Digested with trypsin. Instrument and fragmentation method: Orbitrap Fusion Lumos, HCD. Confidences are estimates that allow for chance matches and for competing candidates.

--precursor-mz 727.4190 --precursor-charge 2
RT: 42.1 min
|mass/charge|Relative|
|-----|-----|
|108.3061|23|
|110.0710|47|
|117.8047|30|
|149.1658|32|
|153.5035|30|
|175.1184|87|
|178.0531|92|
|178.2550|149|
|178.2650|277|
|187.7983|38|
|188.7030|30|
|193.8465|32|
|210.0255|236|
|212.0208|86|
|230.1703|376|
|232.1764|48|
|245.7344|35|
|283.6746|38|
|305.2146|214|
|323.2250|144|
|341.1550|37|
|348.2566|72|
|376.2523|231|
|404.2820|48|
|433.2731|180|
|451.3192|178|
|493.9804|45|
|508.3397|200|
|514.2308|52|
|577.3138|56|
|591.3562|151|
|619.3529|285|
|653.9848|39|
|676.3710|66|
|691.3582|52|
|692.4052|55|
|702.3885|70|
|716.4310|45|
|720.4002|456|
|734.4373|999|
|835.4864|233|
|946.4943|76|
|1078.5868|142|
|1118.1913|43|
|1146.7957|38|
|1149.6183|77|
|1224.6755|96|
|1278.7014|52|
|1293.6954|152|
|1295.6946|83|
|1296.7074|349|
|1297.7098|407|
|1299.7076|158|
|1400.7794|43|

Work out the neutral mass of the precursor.
1452.823 Da, which is the difference m/z − 1.00728 multiplied by 2.

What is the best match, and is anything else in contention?
[+304.2071]-AGWTPEGK[+304.2071]
Match probability: 99%
Other contenders: nothing close

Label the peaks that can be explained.
451.3192 y_1; 508.3397 y_2; 734.4373 y_4; 835.4864 y_5; 1078.5868 y_7; 376.2523 b_1; 433.2731 b_2; 619.3529 b_3; 720.4002 b_4; 946.4943 b_6; 716.4310 y_4-H2O; 702.3885 b_4-H2O; 348.2566 a_1; 591.3562 a_3; 692.4052 a_4; 514.2308 internal-WTPE; 305.2146 tag ion

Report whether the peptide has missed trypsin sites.
It has none.

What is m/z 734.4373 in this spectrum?
The ion y_4 gives the peak at m/z 734.4373; it corresponds to the last 4 residues (PEGK), charge 1+.

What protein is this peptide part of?
Dipeptidyl peptidase 8 (Dpp8, Q80YA7), residues 375 to 382.

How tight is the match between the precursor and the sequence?
Taking 727.4184 as the calculated m/z, the error equals +0.9 ppm.